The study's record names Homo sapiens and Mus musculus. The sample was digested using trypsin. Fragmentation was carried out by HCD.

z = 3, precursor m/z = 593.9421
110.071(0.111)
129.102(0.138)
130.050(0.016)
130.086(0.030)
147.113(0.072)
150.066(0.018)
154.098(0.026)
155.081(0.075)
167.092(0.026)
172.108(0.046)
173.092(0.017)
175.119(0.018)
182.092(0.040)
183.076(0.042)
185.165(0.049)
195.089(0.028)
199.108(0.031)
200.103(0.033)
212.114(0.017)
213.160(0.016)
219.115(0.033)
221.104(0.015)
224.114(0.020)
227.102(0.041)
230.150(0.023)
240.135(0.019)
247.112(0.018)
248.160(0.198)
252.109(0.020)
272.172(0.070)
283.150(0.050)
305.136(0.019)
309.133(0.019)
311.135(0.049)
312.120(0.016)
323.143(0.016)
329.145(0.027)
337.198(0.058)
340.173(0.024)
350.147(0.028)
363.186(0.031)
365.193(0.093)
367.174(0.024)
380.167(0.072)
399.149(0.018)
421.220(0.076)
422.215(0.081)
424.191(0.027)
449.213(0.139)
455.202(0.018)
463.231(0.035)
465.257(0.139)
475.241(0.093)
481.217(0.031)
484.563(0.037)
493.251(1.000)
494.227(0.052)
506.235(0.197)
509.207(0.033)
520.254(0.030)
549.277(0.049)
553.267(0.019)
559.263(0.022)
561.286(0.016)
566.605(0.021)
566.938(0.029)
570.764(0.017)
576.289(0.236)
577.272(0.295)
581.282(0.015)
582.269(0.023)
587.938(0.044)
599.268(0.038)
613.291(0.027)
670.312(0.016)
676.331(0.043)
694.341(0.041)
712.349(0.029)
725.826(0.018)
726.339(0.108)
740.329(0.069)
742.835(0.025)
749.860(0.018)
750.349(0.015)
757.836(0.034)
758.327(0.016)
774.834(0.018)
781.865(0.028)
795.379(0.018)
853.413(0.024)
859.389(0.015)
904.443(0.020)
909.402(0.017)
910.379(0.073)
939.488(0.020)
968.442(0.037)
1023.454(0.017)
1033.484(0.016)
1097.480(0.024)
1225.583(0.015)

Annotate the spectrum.
147.113 [y1 +K]; 248.160 [y2 +T]; 363.186 [y3 +D]; 494.227 [y4 +M]; 740.329 [y6 +M(+15.99)V]; 853.413 [y7 +I]; 968.442 [y8 +D]; 1097.480 [y9 +E]; 1225.583 [y10 +K]; 613.291 [y10²⁺]; 726.339 [y12²⁺ +PE]; 484.563 [y12³⁺]; 200.103 [b2 +QA]; 329.145 [b3 +E]; 129.102 [y1-H2O]; 130.086 [y1-NH3]; 230.150 [y2-H2O]; 173.092 [y3-H2O²⁺]; 676.331 [y6-CH4SO]; 904.443 [y8-CH4SO]; 1033.484 [y9-CH4SO]; 694.341 [y12-CH4SO²⁺]; 781.865 [y13-H2O²⁺]; 182.092 [b2-H2O]; 183.076 [b2-NH3]; 311.135 [b3-H2O]; 312.120 [b3-NH3]; 909.402 [b8-H2O]; 910.379 [b8-NH3]; 455.202 [b8-H2O²⁺]; 1023.454 [b9-NH3]; 757.836 [b13-H2O²⁺]; 758.327 [b13-NH3²⁺]; 172.108 [a2]; 587.938 [parent-H2O³⁺]; 599.268 [PEKED internal]; 712.349 [PEKEDI internal]

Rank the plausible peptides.
QAEPEKEDIM(+15.99)VMDTK, probability 0.95